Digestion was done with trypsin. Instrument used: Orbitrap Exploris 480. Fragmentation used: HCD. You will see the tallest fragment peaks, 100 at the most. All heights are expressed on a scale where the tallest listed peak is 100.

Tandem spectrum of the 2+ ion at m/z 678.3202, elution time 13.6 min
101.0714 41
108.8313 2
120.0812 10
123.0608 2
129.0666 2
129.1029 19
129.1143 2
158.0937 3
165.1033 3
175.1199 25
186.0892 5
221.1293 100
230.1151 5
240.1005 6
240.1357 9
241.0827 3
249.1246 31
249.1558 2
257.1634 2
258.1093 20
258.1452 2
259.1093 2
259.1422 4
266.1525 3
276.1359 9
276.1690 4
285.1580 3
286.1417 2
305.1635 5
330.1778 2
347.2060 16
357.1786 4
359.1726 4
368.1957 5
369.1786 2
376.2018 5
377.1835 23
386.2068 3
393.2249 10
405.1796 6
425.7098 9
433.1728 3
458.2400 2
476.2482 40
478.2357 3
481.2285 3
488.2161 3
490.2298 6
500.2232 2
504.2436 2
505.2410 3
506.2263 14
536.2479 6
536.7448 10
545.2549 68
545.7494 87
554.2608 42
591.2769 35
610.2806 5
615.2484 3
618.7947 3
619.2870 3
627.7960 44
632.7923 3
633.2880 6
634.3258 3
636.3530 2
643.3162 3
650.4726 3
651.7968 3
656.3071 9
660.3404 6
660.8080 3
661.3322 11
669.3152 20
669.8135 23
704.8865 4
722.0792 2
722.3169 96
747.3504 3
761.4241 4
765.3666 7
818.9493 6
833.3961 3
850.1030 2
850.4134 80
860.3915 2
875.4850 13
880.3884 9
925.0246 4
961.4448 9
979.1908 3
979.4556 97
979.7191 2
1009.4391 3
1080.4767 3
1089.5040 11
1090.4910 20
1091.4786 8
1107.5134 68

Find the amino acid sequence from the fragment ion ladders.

From precursor m/z 678.3202 and charge 2+, the neutral mass comes to 1354.626 Da.

y fragments, read from the C-terminus, starting with one water and one proton (19.018):
y1 175.1199: +156.1021 = R
y2 276.1690: +101.0491 = T
y3 347.2060: +71.0370 = A
y4 476.2482: +129.0422 = E
y5 591.2769: +115.0287 = D
y6 722.3169: +131.0400 = M
y7 850.4134: +128.0965 = K
y8 979.4556: +129.0422 = E
y9 1107.5134: +128.0578 = Q
From the last y ion up to MH+: 248.12 = a gap, perhaps F + T

b series, reading in from the N-terminus, initial value a proton (1.007):
b2 249.1246: +248.1173 = a gap, perhaps F + T
b3 377.1835: +128.0589 = Q
b4 506.2263: +129.0428 = E
b5 634.3258: +128.0995 = K
b6 765.3666: +131.0408 = M
b7 880.3884: +115.0218 = D
b8 1009.4391: +129.0507 = E
b9 1080.4767: +71.0376 = A
From the final b ion to the full peptide (MH+, water subtracted): 257.15 = a gap, perhaps E + K, or R + T

Putting the steps together: <gap 248.1173>QEKMDEATR. This is not a full sequence.

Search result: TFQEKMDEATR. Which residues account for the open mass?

Gap 248.1173 -> TF (248.116)
Peptide mass: 1354.619 Da (calculated).

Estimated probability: 0.99
Assignments: immonium Q (101.0714), immonium F (120.0812), immonium R (129.1143), y1-NH3 (158.0937), y1 (175.1199), a2 (221.1293), int(QE-CO) (230.1151), int(QE-H2O) (240.1005), int(EK-H2O) (240.1357), b2 (249.1246), int(QE) (258.1093), int(EK) (258.1452), y2-NH3 (259.1422), int(FQ) (276.1359), y2 (276.1690), y3-NH3 (330.1778), y3 (347.2060), b3-H2O (359.1726), int(QEK-H2O) (368.1957), b3 (377.1835), int(QEK) (386.2068), int(FQE) (405.1796), y7²⁺ (425.7098), y4-H2O (458.2400), y4 (476.2482), a4 (478.2357), y8-H2O²⁺ (481.2285), b4-H2O (488.2161), y8²⁺ (490.2298), b4 (506.2263), y9-H2O²⁺ (545.2549), y9-NH3²⁺ (545.7494), y9²⁺ (554.2608), y5 (591.2769), y10-H2O²⁺ (618.7947), y10-NH3²⁺ (619.2870), y10²⁺ (627.7960), b5 (634.3258), parent-H2O²⁺ (669.3152), parent-NH3²⁺ (669.8135), y6 (722.3169), b6-H2O (747.3504), b6 (765.3666), y7 (850.4134), b7 (880.3884), y8-H2O (961.4448), y8 (979.4556), b8 (1009.4391), b9 (1080.4767), y9-H2O (1089.5040), y9-NH3 (1090.4910), y9 (1107.5134)